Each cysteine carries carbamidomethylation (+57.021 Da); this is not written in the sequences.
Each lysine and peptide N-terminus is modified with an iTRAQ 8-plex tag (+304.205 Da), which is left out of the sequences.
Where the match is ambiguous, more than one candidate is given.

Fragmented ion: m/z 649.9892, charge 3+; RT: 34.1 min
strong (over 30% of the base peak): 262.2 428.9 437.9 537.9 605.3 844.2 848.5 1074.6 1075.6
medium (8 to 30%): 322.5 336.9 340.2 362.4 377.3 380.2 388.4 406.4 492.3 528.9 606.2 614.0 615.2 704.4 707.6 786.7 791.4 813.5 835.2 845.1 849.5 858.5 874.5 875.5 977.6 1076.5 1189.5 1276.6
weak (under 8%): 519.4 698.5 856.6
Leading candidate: TLH(+15.99)SDPEGSVIDDSR (confidence 75%)
Precursor neutral mass: 1946.946 Da
Fragment annotation: y(2) 262.2; b(3)²⁺ 336.9; y(3) 377.3; b(4)²⁺ 380.2; b(1) 406.4; b(5)²⁺ 437.9; y(4) 492.3; b(2) 519.4; y(10)-H2O²⁺ 528.9; y(10)²⁺ 537.9; y(5) 605.3; b(9)-H2O²⁺ 614.0; y(6) 704.4; b(12)²⁺ 786.7; y(7) 791.4; b(13)-H2O²⁺ 835.2; b(13)²⁺ 844.2; y(8) 848.5; y(8)+i 849.5; b(5)-H2O 856.6; b(5) 874.5; b(5)+i 875.5; y(9) 977.6; y(10) 1074.6; y(10)+i 1075.6; y(11) 1189.5; y(12) 1276.6

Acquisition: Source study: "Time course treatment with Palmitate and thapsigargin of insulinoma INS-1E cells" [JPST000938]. The material is from Rattus rattus. Enzyme: trypsin. Spectra were recorded on LTQ Orbitrap Velos using CID fragmentation. Fragment tolerance: 0.5 m/z.